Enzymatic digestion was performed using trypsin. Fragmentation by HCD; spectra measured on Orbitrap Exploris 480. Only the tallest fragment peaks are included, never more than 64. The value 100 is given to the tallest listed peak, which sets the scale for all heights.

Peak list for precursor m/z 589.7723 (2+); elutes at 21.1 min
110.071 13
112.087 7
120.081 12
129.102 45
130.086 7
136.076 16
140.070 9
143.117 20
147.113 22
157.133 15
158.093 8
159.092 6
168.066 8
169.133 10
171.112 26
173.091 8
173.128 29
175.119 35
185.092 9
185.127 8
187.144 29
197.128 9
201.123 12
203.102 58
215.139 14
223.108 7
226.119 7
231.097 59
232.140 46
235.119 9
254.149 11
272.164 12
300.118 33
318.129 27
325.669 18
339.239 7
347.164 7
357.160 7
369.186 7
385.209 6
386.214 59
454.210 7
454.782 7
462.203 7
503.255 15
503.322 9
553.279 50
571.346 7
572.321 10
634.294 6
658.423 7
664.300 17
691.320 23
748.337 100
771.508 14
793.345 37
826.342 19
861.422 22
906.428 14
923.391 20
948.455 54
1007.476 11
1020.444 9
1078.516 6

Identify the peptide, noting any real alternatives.
TESIGGMGVDGR
ID confidence: very likely

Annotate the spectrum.
R-NH3 immonium (112.087); internal-IG-CO (143.117); y1-NH3 (158.093); internal-IG (171.112); internal-SI-CO (173.128); y1 (175.119); internal-SI (201.123); a2 (203.102); b2 (231.097); y2 (232.140); b3-H2O (300.118); b3 (318.129); y3 (347.164); y5 (503.255); y6 (634.294); y7 (691.320); y8 (748.337); y9 (861.422); y10 (948.455)

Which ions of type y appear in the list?
y1, y2, y3, y5, y6, y7, y8, y9 and y10.

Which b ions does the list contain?
b2 and b3.

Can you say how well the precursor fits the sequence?
Referenced to the computed m/z of 589.7771, the error is -8.2 ppm.